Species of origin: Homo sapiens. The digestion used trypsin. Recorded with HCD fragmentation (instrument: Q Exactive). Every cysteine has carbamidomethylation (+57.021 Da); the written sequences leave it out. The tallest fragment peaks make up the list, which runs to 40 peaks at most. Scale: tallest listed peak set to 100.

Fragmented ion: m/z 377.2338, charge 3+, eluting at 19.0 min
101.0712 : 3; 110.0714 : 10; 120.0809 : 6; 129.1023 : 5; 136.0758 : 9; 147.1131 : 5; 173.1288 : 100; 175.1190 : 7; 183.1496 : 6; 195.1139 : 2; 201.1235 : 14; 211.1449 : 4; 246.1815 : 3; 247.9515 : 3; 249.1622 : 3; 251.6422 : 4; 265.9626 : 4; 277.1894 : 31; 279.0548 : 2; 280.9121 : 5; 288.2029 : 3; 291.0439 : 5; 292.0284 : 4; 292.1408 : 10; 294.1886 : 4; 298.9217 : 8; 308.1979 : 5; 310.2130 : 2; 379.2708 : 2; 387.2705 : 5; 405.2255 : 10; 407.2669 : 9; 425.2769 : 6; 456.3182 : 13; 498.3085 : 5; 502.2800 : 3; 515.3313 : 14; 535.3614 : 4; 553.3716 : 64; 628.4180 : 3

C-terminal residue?
R (arginine).

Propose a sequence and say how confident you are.
PGHIPIQVIR
Reliability: 99%

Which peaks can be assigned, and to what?
Q immonium 101.07 | H immonium 110.07 | y1 175.12 | b5^2 251.64 | y2 288.20 | b3 292.14 | y3 387.27 | b4 405.23 | y4-NH3 498.31 | b5 502.28 | y4 515.33 | y5 628.42

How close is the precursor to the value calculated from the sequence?
Calculated m/z 377.2329 implies an error of +2.5 ppm.

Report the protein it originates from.
BAG family molecular chaperone regulator 3 (BAG3, O95817), residues 334 to 343.